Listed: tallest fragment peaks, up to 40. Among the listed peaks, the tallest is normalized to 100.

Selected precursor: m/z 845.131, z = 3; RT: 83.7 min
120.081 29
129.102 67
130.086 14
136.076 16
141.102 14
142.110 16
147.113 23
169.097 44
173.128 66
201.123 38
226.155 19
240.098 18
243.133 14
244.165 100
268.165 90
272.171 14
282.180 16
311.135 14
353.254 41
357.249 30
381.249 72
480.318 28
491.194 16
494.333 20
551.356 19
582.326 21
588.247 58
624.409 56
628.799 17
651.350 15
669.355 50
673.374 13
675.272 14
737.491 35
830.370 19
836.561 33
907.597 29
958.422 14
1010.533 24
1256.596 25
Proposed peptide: KEGPVASPPFMDLEQAVLPAVIPK (90%)
Modified residues: none | Theoretical neutral mass: 2532.3662 Da | Intensity explained: 67% | Source protein: Serine/threonine-protein kinase WNK1 (WNK1, Q9H4A3) | Organism: Homo sapiens
What each peak is:
m/z 147.113: y1
m/z 244.165: y2
m/z 357.249: y3
m/z 624.409: y6
m/z 737.491: y7
m/z 836.561: y8
m/z 907.597: y9
m/z 582.326: b6
m/z 669.355: b7
m/z 1010.533: b10
m/z 1256.596: b12
m/z 628.799: b12++
m/z 129.102: y1-H2O
m/z 130.086: y1-NH3
m/z 226.155: y2-H2O
m/z 651.350: b7-H2O
m/z 268.165: internal PVA
m/z 282.180: internal LPA
m/z 381.249: internal AVLP
m/z 491.194: internal PFMD
m/z 588.247: internal PPFMD
m/z 120.081: immonium F

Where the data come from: The sample analysed here came from Homo sapiens. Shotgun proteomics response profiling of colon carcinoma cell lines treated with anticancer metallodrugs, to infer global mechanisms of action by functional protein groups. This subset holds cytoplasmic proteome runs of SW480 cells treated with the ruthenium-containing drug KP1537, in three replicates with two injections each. The sample: strain: SW480; material: colon carcinoma cells; treatment: KP1537; extract: cytoplasmic fraction; method: shotgun LC-MS/MS, Q Exactive. Proteins were digested with trypsin. The method of fragmentation was HCD.